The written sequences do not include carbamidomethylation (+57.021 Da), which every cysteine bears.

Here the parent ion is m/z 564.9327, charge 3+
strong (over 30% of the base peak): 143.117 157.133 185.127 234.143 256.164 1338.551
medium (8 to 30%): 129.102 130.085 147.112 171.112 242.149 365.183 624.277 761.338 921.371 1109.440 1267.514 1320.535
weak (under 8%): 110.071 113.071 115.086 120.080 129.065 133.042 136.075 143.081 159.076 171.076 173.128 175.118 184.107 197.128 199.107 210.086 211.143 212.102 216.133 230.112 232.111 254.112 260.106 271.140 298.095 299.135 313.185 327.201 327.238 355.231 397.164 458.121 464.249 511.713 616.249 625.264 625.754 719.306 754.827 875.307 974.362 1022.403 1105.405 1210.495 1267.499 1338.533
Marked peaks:
mz,ion
110.07,Imm-H
115.09,internal AA-CO
129.07,internal AG
129.10,y1-H2O
130.09,y1-NH3
133.04,Imm-C(cam)
143.08,internal AA
143.12,internal AV-CO
147.11,y1
157.13,a2
159.08,internal GT
171.11,internal AV
185.13,b2
212.10,internal AGT-H2O
216.13,y2-H2O
230.11,internal AGT
232.11,internal CV-CO
234.14,y2
242.15,internal AAV
256.16,b3
260.11,internal CV
298.10,internal CH
313.19,internal AAVA
327.24,a4
355.23,b4
365.18,y3
397.16,internal HCV
458.12,internal CHC
464.25,y4
511.71,y8++
624.28,y5
625.75,y11-NH3++
719.31,y13++
754.83,y14++
761.34,y6
921.37,y7
1109.44,y9
1210.50,y10
1267.51,y11
1320.54,y12-H2O
1338.55,y12
Peptide: LAAVAGTSTCHCVMSK
P(correct): 99%
Mods: only the fixed ones; Chemical formula: C68H117N21O23S3; Precursor error: -1.8 ppm; Backbone bonds with an ion: 14 of 15; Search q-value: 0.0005; Source protein: Phosphotransferase (DASC09_027840, A0AAV5QLZ2); Measured neutral mass: 1691.776 Da; Stretches of unproven order: L1-A2

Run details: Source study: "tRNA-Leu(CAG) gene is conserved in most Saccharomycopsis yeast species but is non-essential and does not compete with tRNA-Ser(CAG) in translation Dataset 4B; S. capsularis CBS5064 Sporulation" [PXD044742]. The sample material stems from Saccharomycopsis capsularis. Cells scraped from sporulation plates; PreOmics iST lysis, reduction, alkylation, LysC/trypsin digestion, with or without iST fractionation; C18 nanoLC (60 or 180 min) on Q Exactive, data-dependent top-12 HCD. The sample: strain: CBS 5064; material: cells; treatment: sporulation conditions; medium: YM agar; time: 24 days at 25 °C. Digestion protease: trypsin. The spectra were recorded on Q Exactive. These are deconvoluted peaks, so an ion of higher charge, the precursor included, can appear at its 1+ m/z.